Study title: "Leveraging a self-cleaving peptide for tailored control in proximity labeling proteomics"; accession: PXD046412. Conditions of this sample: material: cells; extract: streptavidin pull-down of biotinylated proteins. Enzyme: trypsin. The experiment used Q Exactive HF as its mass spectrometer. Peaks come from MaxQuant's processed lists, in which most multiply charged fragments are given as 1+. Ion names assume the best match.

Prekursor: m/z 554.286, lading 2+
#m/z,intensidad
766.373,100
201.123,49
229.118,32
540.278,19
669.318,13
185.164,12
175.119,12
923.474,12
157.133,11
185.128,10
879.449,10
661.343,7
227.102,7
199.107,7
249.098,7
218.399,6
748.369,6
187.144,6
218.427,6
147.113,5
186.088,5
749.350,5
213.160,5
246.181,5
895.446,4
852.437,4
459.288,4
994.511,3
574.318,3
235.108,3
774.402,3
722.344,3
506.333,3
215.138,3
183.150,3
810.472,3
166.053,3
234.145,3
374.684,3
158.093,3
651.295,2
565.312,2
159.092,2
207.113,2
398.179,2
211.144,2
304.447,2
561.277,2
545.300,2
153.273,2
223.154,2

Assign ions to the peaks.
766.373 y6+, 201.123 a2+, 229.118 b2+, 540.278 y4+, 669.318 y5+, 175.119 y1+, 879.449 y7+, 227.102 internal PE, 199.107 internal PE-CO, 748.369 y6-H2O+, 749.350 y6-NH3+, 183.150 internal LP-CO, 374.684 y6-H2O++, 158.093 y1-NH3+, 211.144 internal LP

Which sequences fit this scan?
- DLLPETTYR [99%]

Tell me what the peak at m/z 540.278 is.
m/z: 540.278 | Ion: y4+ | Description: the last 4 residues (TTYR), charge 1+

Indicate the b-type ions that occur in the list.
b2.